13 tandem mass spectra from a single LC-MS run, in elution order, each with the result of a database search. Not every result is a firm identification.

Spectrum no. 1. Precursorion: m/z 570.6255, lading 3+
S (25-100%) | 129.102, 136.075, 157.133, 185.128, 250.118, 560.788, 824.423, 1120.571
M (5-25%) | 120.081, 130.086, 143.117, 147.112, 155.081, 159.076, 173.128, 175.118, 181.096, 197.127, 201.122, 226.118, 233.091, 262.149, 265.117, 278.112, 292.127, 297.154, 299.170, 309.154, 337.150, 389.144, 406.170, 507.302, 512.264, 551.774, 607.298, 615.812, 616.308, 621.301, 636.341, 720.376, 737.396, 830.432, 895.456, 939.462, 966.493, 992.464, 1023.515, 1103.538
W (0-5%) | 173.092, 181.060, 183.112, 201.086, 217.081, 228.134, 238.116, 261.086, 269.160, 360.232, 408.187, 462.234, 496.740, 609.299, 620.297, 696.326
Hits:
1) AINYQPGAASTEFGRK 99%
Molecular formula: C75H116N22O24
Peak labels: {"immonium F": 120.081, "y1-H2O": 129.102, "y1-NH3": 130.086, "immonium Y": 136.075, "y1": 147.112, "internal PG": 155.081, "a2": 157.133, "internal AS": 159.076, "b2": 185.128, "internal QP": 226.118, "internal IN": 228.134, "internal NY-CO": 250.118, "internal NY": 278.112, "internal YQ": 292.127, "internal PGAA": 297.154, "b3": 299.170, "y3": 360.232, "internal NYQ": 406.170, "b4": 462.234, "y4": 507.302, "y10^2+": 512.264, "y11^2+": 560.788, "y12-H2O^2+": 615.812, "y12-NH3^2+": 616.308, "y5": 636.341, "y6-NH3": 720.376, "y6": 737.396, "y7": 824.423, "y8": 895.456, "y9": 966.493, "y10": 1023.515, "y11-NH3": 1103.538, "y11": 1120.571}

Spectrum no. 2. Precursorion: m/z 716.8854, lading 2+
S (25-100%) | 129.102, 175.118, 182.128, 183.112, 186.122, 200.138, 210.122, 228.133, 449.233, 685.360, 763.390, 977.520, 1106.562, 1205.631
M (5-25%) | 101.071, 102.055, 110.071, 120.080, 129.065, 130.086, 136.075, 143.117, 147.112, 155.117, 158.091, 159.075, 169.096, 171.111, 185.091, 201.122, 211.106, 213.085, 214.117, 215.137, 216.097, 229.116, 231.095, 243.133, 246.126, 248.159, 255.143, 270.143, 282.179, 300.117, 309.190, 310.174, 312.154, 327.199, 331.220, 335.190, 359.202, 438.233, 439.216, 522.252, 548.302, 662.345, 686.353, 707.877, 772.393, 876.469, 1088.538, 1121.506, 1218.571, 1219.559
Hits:
1) QVVETLTNVNSTK 99%
Molecular formula: C60H105N17O23
Peak labels: {"a1": 101.071, "immonium E": 102.055, "y1-H2O": 129.102, "y1-NH3": 130.086, "y1": 147.112, "internal NV-CO": 186.122, "a2": 200.138, "internal VE-CO": 201.122, "b2-H2O": 210.122, "b2-NH3": 211.106, "internal ET-H2O": 213.085, "internal NV": 214.117, "internal TL": 215.137, "internal TN": 216.097, "b2": 228.133, "internal VE": 229.116, "internal ET": 231.095, "y2": 248.159, "b3-H2O": 309.190, "b3-NH3": 310.174, "b3": 327.199, "y3": 335.190, "b4-H2O": 438.233, "b4-NH3": 439.216, "y4": 449.233, "y5": 548.302, "y6": 662.345, "prec-H2O^2+": 707.877, "y7": 763.390, "y8": 876.469, "y9": 977.520, "y10": 1106.562, "y11": 1205.631}

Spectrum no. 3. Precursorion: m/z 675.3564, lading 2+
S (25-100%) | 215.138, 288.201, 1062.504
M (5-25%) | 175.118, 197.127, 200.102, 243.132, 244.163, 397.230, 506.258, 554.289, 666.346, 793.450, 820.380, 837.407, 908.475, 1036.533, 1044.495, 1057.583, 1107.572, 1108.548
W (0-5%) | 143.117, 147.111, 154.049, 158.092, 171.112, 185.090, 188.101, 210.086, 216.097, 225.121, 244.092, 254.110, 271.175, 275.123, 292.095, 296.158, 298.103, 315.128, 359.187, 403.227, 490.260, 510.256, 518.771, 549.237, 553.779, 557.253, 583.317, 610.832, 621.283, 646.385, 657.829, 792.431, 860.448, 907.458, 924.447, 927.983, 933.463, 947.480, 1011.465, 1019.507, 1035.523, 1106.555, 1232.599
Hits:
1) VGAVYSENLEIR 50%
Peak labels: {"internal AV-CO": 143.117, "y1-NH3": 158.092, "internal AV": 171.112, "y1": 175.118, "internal LE-CO": 215.138, "internal EN-CO": 216.097, "internal LE-H2O": 225.121, "internal LE": 243.132, "internal EN": 244.092, "y2-NH3": 271.175, "y2": 288.201, "b5": 490.260, "prec-H2O^2+": 666.346, "b8": 820.380, "y7": 860.448, "b9": 933.463, "b10-H2O": 1044.495, "b10": 1062.504}

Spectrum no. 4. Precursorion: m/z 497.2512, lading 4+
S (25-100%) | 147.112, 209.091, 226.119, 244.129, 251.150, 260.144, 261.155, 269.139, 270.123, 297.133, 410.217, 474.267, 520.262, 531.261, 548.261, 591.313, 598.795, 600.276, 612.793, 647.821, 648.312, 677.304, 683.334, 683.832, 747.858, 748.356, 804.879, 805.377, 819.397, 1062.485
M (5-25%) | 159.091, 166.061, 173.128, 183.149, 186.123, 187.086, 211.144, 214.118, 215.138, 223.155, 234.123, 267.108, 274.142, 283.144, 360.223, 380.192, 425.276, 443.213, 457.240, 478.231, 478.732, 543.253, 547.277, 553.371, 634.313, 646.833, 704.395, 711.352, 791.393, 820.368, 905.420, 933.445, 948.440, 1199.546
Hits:
1) QWLHEIDRYAAENVNK 90%
Molecular formula: C88H132N26O27
Peak labels: {"y1": 147.112, "immonium W": 159.091, "internal NV-CO": 186.123, "internal NV": 214.118, "internal LH-CO": 223.155, "y2-NH3": 244.129, "internal LH": 251.150, "y2": 261.155, "internal HE": 267.108, "b4-H2O^2+": 274.142, "b4^2+": 283.144, "b2-H2O": 297.133, "y3": 360.223, "internal LHE": 380.192, "b3-H2O": 410.217, "y4-NH3": 457.240, "y4": 474.267, "y13^3+": 520.262, "b8-NH3^2+": 531.261, "b4-H2O": 547.277, "b4-NH3": 548.261, "b9-NH3^2+": 612.793, "y11^2+": 646.833, "b10-H2O^2+": 647.821, "b10-NH3^2+": 648.312, "b5-NH3": 677.304, "b11-H2O^2+": 683.334, "b11-NH3^2+": 683.832, "y12^2+": 711.352, "b12-H2O^2+": 747.858, "b12-NH3^2+": 748.356, "b13-H2O^2+": 804.879, "b13-NH3^2+": 805.377, "b7-NH3": 905.420}

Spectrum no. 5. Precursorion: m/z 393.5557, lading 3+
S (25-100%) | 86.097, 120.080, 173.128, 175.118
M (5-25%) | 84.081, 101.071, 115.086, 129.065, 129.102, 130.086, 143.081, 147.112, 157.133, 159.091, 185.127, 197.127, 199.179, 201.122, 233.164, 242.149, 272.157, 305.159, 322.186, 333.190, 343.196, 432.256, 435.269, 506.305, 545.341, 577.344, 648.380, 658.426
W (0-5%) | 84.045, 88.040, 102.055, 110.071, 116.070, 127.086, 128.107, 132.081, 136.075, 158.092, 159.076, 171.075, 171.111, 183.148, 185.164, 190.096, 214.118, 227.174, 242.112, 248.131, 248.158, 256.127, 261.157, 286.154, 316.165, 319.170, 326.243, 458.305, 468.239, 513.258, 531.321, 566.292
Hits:
1) TVAASTAAALFR 99%
Molecular formula: C52H87N15O16
Peak labels: {"immonium L/I": 86.097, "internal AA-CO": 115.086, "immonium F": 120.080, "internal AA": 143.081, "internal AL-CO": 157.133, "y1-NH3": 158.092, "internal AS": 159.076, "internal VA": 171.111, "a2": 173.128, "y1": 175.118, "internal AL": 185.127, "b2": 201.122, "internal AAA": 214.118, "internal LF-CO": 233.164, "internal VAA": 242.149, "internal LF": 261.157, "b3": 272.157, "y2-NH3": 305.159, "y2": 322.186, "b4": 343.196, "y3": 435.269, "y4": 506.305, "y5": 577.344, "y6": 648.380}

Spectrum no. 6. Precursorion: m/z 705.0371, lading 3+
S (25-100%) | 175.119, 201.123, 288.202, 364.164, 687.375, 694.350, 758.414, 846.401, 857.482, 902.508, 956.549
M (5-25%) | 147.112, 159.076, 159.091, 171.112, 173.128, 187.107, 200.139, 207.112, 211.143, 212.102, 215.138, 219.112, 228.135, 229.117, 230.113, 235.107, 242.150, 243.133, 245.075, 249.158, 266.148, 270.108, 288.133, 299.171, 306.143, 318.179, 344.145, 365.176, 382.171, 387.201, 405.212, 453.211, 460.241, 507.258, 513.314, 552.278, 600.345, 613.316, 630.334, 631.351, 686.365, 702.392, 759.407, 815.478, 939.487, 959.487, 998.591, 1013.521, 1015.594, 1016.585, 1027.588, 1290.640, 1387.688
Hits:
1) AVVDEVLPPAYLSEQNNVR 90%
Molecular formula: C93H149N25O31
Peak labels: {"b2": 171.112, "y1": 175.119, "b6": 613.316, "y5": 630.334, "y12^2+": 694.350, "y7": 846.401, "y8": 959.487, "y11": 1290.640, "y12": 1387.688}

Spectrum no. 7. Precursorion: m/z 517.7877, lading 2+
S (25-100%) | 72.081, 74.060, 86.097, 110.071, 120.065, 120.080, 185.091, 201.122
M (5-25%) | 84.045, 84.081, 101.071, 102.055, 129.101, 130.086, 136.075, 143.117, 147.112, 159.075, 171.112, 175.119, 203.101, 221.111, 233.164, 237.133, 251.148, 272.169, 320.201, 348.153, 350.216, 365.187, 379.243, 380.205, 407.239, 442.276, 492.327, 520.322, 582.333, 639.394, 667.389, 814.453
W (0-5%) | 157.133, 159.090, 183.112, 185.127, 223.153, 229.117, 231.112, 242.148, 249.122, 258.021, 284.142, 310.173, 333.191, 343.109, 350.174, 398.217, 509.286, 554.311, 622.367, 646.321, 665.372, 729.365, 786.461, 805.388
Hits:
1) GLVHLFFTT 99%
Molecular formula: C51H75N11O12
Peak labels: {"immonium V": 72.081, "immonium T": 74.060, "immonium L/I": 86.097, "y1-H2O": 102.055, "immonium H": 110.071, "y1": 120.065, "immonium F": 120.080, "a2": 143.117, "b2": 171.112, "y2-H2O": 203.101, "y2": 221.111, "internal HL-CO": 223.153, "internal FT-H2O": 231.112, "internal VH": 237.133, "internal FT": 249.122, "internal HL": 251.148, "y3-H2O": 350.174, "internal LVH": 350.216, "a4": 379.243, "internal HLF": 398.217, "b4": 407.239, "a5": 492.327, "b5": 520.322, "a6": 639.394, "b6": 667.389, "a7": 786.461, "b7": 814.453}

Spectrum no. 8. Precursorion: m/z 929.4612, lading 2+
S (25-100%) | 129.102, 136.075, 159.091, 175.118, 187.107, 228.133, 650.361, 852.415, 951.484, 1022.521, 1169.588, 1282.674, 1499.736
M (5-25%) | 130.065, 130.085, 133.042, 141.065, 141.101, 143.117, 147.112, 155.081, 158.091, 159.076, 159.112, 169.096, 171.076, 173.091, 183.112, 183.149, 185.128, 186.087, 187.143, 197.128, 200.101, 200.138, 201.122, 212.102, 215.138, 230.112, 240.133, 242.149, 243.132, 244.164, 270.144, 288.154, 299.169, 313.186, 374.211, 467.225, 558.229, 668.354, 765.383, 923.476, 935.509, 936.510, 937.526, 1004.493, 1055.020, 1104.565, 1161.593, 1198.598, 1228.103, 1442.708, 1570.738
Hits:
1) SVTAGC[Carbamidomethyl]IFAVSDYLAQR 99%
Molecular formula: C81H128N22O26S
Peak labels: {"immonium C(cam)": 133.042, "immonium Y": 136.075, "internal TA-H2O": 155.081, "y1-NH3": 158.091, "a2": 159.112, "b2-H2O": 169.096, "internal TA": 173.091, "y1": 175.118, "internal VT-H2O": 183.112, "internal LA": 185.128, "b2": 187.107, "internal AQ": 200.101, "internal VT": 201.122, "internal TAG-H2O": 212.102, "internal TAG": 230.112, "b3-H2O": 270.144, "b3": 288.154, "internal LAQ": 313.186, "y3": 374.211, "b6-H2O": 558.229, "y5": 650.361, "y6": 765.383, "y7": 852.415, "y8": 951.484, "y9": 1022.521, "y10": 1169.588, "y11": 1282.674, "y12": 1442.708, "y13": 1499.736}

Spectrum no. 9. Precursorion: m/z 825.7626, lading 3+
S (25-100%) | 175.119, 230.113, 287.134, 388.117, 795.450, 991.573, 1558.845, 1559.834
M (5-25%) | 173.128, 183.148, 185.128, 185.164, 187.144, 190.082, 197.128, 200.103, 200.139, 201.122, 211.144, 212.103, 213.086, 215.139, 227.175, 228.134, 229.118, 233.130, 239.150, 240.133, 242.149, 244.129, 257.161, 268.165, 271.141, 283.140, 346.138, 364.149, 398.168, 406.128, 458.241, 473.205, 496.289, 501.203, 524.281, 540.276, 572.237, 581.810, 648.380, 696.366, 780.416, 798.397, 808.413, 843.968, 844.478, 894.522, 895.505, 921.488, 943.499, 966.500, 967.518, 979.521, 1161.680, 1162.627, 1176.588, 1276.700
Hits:
1) EEM[Oxidation]IAAQKPGQDGLPVFNLFVR 99%
Molecular formula: C111H175N29O33S
Peak labels: {"y1": 175.119, "internal LP-CO": 183.148, "internal IA": 185.128, "internal PV": 197.128, "internal AQ": 200.103, "internal NL-CO": 200.139, "internal LP": 211.144, "internal NL": 228.134, "y2-NH3": 257.161, "internal GLP": 268.165, "internal AAQ": 271.141, "internal PGQ": 283.140, "b3-H2O": 388.117, "internal PGQD": 398.168, "b3": 406.128, "internal PVFN": 458.241, "y8^2+": 496.289, "b4-H2O": 501.203, "b5-H2O": 572.237, "y5": 648.380, "y6": 795.450, "y15^2+": 843.968, "y7": 894.522, "y8": 991.573, "y10": 1161.680, "y11": 1276.700, "y14": 1558.845}

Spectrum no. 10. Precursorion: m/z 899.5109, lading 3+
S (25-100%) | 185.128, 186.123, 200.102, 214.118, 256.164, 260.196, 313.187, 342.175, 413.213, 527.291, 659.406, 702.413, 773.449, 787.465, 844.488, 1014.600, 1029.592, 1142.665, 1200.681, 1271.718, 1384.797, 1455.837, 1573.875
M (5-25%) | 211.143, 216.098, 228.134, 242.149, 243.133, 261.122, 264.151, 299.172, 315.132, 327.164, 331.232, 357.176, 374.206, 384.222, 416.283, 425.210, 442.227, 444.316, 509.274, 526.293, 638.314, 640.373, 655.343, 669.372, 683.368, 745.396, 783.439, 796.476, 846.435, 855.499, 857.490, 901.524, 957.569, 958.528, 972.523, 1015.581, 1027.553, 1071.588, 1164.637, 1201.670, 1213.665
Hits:
1) ALALGADAVGVGKPYLWGLAAGGTAGVIK 90%
Molecular formula: C125H202N32O34
Peak labels: {"b2": 185.128, "internal AAG": 200.102, "internal GGT": 216.098, "internal AVG": 228.134, "internal ALG": 242.149, "b3": 256.164, "y2": 260.196, "internal ALGA": 313.187, "internal GADA": 315.132, "internal LGAD": 357.176, "internal PYL": 374.206, "y4": 416.283, "b8": 683.368, "y8": 702.413, "y9": 773.449, "y10": 844.488, "y11": 957.569, "y12": 1014.600, "y25^2+": 1164.637, "y13": 1200.681, "y16": 1573.875}
Probably co-isolated: NVQALEIELQSQLALK (2+, m/z 899.01): b2 214.118, y3 331.232, b3 342.175, b4 413.213, y4 444.316, b5 526.293, b6 655.343, y6 659.406, y7 787.465, y9 1029.592, y11 1271.718, y12 1384.797, y13 1455.837

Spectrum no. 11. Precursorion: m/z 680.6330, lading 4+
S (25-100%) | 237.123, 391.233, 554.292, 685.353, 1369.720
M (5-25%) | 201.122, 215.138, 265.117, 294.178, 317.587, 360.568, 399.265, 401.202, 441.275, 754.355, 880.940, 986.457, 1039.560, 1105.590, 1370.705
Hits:
1) TYLVNHQITLADIVVASTLLYPFK 60%
Peak labels: {"internal IT": 215.138, "a2": 237.123, "b2": 265.117, "y2": 294.178, "y3": 391.233, "internal TLAD": 401.202, "y4": 554.292, "b12^2+": 685.353, "y9": 1039.560, "b12": 1369.720}

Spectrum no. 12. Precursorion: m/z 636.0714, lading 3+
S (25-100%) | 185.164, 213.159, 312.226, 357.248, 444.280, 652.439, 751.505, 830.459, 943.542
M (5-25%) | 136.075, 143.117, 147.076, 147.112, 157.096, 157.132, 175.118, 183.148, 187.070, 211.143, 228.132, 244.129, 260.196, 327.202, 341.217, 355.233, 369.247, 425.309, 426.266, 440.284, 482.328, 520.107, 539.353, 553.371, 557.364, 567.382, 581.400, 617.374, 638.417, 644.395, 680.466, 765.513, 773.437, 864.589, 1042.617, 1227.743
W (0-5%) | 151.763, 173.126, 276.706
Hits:
1) VIVIVGVALVLGESLSPIK 99%
Molecular formula: C90H160N20O24
Peak labels: {"y1": 147.112, "internal VG": 157.096, "internal PI-CO": 183.148, "a2": 185.164, "internal GE": 187.070, "internal PI": 211.143, "b2": 213.159, "internal GVA": 228.132, "y2": 260.196, "b3": 312.226, "internal VGVA": 327.202, "internal GVAL": 341.217, "y3": 357.248, "internal VIVG": 369.247, "b4": 425.309, "y4-H2O": 426.266, "y4": 444.280, "y5-H2O": 539.353, "y5": 557.364, "b6": 581.400, "y6": 644.395, "b7": 680.466, "b8": 751.505, "y7": 773.437, "y8": 830.459, "b9": 864.589, "y9": 943.542, "y10": 1042.617}

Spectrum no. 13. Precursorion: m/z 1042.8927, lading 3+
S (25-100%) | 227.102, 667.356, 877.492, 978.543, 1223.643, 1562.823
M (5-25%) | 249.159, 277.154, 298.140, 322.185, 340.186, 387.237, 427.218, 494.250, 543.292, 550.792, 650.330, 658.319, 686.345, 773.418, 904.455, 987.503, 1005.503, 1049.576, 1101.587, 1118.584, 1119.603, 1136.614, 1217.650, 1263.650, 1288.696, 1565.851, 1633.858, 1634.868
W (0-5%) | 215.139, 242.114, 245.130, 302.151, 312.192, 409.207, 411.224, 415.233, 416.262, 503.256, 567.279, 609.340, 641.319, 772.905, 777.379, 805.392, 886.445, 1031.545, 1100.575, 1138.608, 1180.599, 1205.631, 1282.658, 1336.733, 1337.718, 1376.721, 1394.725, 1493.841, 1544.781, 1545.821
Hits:
1) YIPFGIGADFVTLVAPELSSATPIPTFFR 90%
Molecular formula: C151H224N32O40
Peak labels: {"internal TL": 215.139, "internal PE": 227.102, "internal PF": 245.130, "a2": 249.159, "b2": 277.154, "internal APE": 298.140, "internal PFG": 302.151, "internal TPI": 312.192, "y2": 322.185, "internal PEL": 340.186, "internal APEL": 411.224, "internal IPFG": 415.233, "internal PELS": 427.218, "internal PFGIGA": 543.292, "y5-NH3": 650.330, "y5": 667.356, "y14-H2O^2+": 772.905, "y7": 877.492, "y8": 978.543, "y9": 1049.576, "y10-H2O": 1118.584, "y10": 1136.614, "b11": 1180.599, "y11-H2O": 1205.631, "y11": 1223.643, "b12-H2O": 1263.650, "y12": 1336.733, "b13-H2O": 1376.721, "b13": 1394.725, "y14": 1562.823, "y15": 1633.858, "y15 M+1": 1634.868}

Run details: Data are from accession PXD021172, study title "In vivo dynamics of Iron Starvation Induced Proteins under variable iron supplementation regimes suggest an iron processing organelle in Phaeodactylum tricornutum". The sample was obtained from Phaeodactylum tricornutum. Cells grown in Mf medium, then 3 days iron-deficient ± 1 µM Ga(III)-DFCH; sonication with digitonin, acetone precipitation, trypsin digestion, ZipTip desalting; nanoLC C18 50 cm, 2 h gradient, Q Exactive Plus, HCD Top20 DDA. The sample: material: cells. The digest was prepared with trypsin. What were the spectra measured on? Q Exactive Plus.